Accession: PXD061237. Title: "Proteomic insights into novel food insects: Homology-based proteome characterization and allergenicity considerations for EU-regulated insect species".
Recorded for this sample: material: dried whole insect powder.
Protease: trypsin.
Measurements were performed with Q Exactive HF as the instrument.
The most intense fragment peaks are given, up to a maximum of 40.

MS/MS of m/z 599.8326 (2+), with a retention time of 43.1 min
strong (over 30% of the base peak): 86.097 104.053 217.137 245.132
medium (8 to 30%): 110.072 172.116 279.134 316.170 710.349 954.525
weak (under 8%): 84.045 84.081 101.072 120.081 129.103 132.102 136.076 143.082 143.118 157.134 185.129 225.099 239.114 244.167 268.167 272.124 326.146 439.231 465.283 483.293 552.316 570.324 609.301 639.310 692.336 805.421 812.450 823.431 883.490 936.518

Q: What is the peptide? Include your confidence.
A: MLAAELSHTLL
Chance of being right: 0.99

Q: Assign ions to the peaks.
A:
132.102	y1
483.293	y4
570.324	y5
812.450	y7
883.490	y8
954.525	y9
245.132	b2
316.170	b3
465.283	y4-H2O
552.316	y5-H2O
936.518	y9-H2O
217.137	a2
143.082	int AA
157.134	int LA-CO
185.129	int LA
225.099	int SH
239.114	int HT
272.124	int AAE
326.146	int SHT
439.231	int LSHT
84.045	imm E-H2O
86.097	imm L/I
104.053	imm M
110.072	imm H

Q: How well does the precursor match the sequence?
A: Against the calculated m/z of 599.8286, the error is +6.6 ppm.

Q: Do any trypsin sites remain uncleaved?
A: Count: 0.

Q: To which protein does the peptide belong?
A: Myosin light chain alkali (A0A9E7YV02, Locusta migratoria), residues 101 to 111.